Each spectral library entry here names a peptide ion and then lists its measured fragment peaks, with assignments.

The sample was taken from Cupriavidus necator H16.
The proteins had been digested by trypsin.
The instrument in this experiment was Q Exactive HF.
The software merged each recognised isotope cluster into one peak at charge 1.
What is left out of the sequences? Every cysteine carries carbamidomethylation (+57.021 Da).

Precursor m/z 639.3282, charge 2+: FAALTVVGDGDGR
100.050 [27]
101.018 [23]
103.054 [44]
110.071 [30]
114.667 [20]
120.081 [919] "Imm-F"
129.102 [38]
143.081 [34] "int. AA"
144.592 [22]
150.267 [22]
155.118 [22]
157.134 [129] "int. AL-CO"
158.092 [52] "y1-NH3"
159.108 [23]
173.129 [72] "int. TV-CO"
175.119 [101] "y1"
183.113 [37] "int. TV-H2O"
185.128 [74] "int. AL"
191.118 [459] "a2"
197.129 [41] "int. LT-H2O"
200.085 [30]
201.123 [60] "int. TV"
215.115 [50] "y2-NH3"
215.139 [51] "int. LT"
219.113 [999] "b2"
232.141 [630] "y2"
245.129 [60]
268.166 [90] "int. ALT-H2O"
286.176 [70] "int. ALT"
290.150 [747] "b3"
296.196 [30]
302.153 [31]
318.180 [38]
320.159 [36]
332.195 [33]
339.201 [44]
344.198 [36]
367.236 [41]
373.186 [74]
375.240 [47] "a4"
401.217 [55]
403.231 [28] "b4"
404.189 [366] "y4"
438.268 [25]
459.641 [23]
472.254 [79]
485.637 [23]
486.272 [39] "b5-H2O"
504.276 [27]
519.214 [36] "y5"
576.237 [408] "y6"
585.340 [36] "b6-H2O"
675.305 [515] "y7"
757.119 [31]
774.377 [310] "y8"
774.529 [38]
875.423 [539] "y9"
988.505 [122] "y10"
1059.537 [149] "y11"
1130.578 [30] "y12"
1320.222 [25]
Confidence: 0.99